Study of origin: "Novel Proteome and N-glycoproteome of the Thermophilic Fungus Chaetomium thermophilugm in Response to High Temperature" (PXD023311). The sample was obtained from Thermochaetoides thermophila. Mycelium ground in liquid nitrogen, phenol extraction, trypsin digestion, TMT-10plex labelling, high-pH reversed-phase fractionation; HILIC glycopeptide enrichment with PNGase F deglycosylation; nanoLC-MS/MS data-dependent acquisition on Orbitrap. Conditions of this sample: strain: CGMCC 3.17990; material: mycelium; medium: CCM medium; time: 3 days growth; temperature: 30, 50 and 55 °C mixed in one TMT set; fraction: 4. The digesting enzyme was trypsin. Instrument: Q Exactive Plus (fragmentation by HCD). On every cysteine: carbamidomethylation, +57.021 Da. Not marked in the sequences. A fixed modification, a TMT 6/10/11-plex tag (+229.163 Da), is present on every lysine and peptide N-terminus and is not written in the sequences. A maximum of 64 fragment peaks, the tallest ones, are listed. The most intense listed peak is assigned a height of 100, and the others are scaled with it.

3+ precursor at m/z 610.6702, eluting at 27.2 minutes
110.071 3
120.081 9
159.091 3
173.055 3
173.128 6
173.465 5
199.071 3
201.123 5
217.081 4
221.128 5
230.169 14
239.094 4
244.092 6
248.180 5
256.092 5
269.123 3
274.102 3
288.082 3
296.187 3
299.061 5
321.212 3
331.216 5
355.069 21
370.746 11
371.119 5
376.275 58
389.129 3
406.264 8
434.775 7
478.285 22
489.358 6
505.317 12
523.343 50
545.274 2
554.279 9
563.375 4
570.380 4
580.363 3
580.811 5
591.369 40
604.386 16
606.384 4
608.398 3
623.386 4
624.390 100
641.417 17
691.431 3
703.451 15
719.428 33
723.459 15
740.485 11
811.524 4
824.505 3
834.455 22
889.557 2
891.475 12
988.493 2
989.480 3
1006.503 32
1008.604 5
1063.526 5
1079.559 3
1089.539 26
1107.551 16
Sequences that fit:
1) TFLQDGDTVTFK: 99%
Modifications: only the fixed ones | Theoretical neutral mass: 1828.9977 Da | Mass error: -4.9 ppm | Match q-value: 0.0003 | Protein: Fumarylacetoacetase (CTHT_0044780, G0S971) | Residues: 403-414 | Precursor neutral mass: 1828.989 Da
Identified fragments: 120.081 immonium F, 173.055 int DG, 173.128 int TV-CO, 199.071 int DT-H2O, 201.123 int TV, 217.081 int DT, 230.169 tag ion, 244.092 int QD, 256.092 int GDT-H2O, 274.102 int GDT, 288.082 int DGD, 331.216 b1, 376.275 y1, 389.129 int DGDT, 478.285 b2, 523.343 y2, 563.375 a3, 591.369 b3, 606.384 y3-H2O, 624.390 y3, 691.431 a4, 719.428 b4, 723.459 y4, 824.505 y5, 834.455 b5, 891.475 b6, 988.493 b7-H2O, 989.480 b7-NH3, 1006.503 b7, 1079.559 a8, 1089.539 b8-H2O, 1107.551 b8